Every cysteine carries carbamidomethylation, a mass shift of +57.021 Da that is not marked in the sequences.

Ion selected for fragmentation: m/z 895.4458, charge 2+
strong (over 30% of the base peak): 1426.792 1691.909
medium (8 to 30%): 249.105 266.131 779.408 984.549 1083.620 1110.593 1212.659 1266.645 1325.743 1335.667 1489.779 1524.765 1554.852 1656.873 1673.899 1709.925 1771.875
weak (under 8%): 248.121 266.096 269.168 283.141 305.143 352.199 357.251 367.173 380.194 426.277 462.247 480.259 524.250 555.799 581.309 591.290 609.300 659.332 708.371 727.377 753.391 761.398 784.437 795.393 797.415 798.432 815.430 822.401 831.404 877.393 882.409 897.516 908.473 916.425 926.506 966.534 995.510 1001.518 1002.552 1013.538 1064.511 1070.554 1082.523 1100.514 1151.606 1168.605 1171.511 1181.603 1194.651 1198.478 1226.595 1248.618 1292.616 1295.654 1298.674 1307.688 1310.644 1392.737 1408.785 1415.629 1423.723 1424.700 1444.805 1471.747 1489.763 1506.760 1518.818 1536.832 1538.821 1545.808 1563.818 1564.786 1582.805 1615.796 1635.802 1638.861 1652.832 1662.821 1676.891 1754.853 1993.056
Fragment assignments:
* 357.251 = y3 +PLK
* 524.250 = y4 +S(ph)
* 882.409 = y7 +SRD
* 1082.523 = y9 +SL
* 1181.603 = y10 +V
* 591.290 = y10^2
* 1310.644 = y11 +E
* 1423.723 = y12 +L
* 1524.765 = y13 +T
* 1652.832 = y14 +Q
* 367.173 = b3 +HQT
* 480.259 = b4 +L
* 609.300 = b5 +E
* 708.371 = b6 +V
* 795.393 = b7 +S
* 908.473 = b8 +L
* 995.510 = b9 +S
* 1151.606 = b10 +R
* 1266.645 = b11 +D
* 822.401 = b14^2 +S(ph)PL
* 426.277 = y4-H3PO4
* 784.437 = y7-H3PO4
* 897.516 = y8-H3PO4
* 984.549 = y9-H3PO4
* 1064.511 = y9-H2O
* 1083.620 = y10-H3PO4
* 1212.659 = y11-H3PO4
* 1292.616 = y11-H2O
* 1325.743 = y12-H3PO4
* 1426.792 = y13-H3PO4
* 1506.760 = y13-H2O
* 1554.852 = y14-H3PO4
* 1635.802 = y14-NH3
* 462.247 = b4-H2O
* 1248.618 = b11-H2O
* 1335.667 = b12-H3PO4
* 1415.629 = b12-H2O
* 1545.808 = b14-H3PO4
* 581.309 = a5
Proposed sequence: HQTLEVSLSRDS(ph)PLK
Conf.: 99%
Chemical formula: C73H125N22O28P
Monoisotopic mass: 1788.8771 Da
Precursor mass error: -0.0 ppm
Cleavages seen: 13 of 14
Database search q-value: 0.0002
Protein match: NFATC2-interacting protein (NFATC2IP, Q8NCF5)
Protein's organism: Homo sapiens
Measured neutral mass: 1788.877 Da
Residues whose order the peaks leave open: P13-L14

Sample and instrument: Sample: Homo sapiens. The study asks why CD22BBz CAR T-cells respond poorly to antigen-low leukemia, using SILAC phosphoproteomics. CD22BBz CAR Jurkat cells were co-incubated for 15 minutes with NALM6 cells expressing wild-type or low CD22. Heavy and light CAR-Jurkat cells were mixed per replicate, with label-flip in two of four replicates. Protease for the digest: trypsin. Spectrometer: Q Exactive HF-X. The software merged each recognised isotope cluster into one peak at charge 1.